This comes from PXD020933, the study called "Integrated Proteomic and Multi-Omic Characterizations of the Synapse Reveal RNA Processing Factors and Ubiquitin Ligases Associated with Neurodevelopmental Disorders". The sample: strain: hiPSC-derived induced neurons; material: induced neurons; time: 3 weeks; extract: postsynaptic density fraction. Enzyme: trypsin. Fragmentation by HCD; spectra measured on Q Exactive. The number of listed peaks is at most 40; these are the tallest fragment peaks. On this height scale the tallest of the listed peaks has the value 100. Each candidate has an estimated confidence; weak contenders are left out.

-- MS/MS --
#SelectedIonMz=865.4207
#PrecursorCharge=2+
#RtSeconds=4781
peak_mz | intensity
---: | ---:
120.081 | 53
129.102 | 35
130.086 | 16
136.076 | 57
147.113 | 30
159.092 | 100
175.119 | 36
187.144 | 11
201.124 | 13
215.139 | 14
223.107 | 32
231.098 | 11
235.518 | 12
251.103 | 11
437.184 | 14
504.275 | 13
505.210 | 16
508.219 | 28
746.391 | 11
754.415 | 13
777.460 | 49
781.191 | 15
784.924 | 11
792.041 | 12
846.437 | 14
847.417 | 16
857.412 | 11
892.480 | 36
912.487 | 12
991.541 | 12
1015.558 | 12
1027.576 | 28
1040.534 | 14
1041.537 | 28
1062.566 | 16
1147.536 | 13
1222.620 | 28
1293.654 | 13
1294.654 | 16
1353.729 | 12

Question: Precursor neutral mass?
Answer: 1728.827 Da, i.e. (m/z − 1.00728) × 2.

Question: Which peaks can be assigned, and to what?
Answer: 147.113 y1 +K; 777.460 y7; 892.480 y8 +D; 991.541 y9 +V; 1222.620 y11 +C[+57.0215]A; 1293.654 y12 +A; 251.103 b2 +SY; 437.184 b3 +W; 508.219 b4 +A; 129.102 y1-H2O; 130.086 y1-NH3; 223.107 a2; 136.076 imm Y; 159.092 imm W; 1294.654 y12 M+1

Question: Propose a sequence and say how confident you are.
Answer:
#1 SYWAC[+57.0215]AVDPASYLVK (prob. 99%)

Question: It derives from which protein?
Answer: Tripartite motif-containing protein 46 (TRIM46, Q7Z4K8, Homo sapiens), residues 592 to 606 (not unique: other genes encoding it, 1).

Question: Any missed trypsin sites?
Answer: Missed sites: 0.

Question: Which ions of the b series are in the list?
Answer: b2, b3 and b4.

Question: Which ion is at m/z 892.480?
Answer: The peak at m/z 892.480 belongs to y8, i.e. the last 8 residues (DPASYLVK), charge 1+.